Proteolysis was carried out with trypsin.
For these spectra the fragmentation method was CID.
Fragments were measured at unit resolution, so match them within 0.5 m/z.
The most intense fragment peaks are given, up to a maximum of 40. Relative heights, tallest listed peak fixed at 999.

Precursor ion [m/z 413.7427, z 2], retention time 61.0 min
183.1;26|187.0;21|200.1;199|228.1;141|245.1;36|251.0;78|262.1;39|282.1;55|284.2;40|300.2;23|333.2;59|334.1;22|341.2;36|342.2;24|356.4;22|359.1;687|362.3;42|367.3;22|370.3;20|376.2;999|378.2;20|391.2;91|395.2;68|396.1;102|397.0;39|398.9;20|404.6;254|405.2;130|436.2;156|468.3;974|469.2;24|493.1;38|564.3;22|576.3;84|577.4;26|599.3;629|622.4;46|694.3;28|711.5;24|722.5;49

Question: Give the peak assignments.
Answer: y3 +GEG = 262.1, y4 +P = 359.1, b4 = 468.3, b6 +PG = 622.4, b7++ +E = 376.2, y2-H2O = 187.0, a2 = 228.1, precursor-H2O++ = 404.6, b4 13C = 469.2

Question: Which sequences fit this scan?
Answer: VRLVPGEG 99%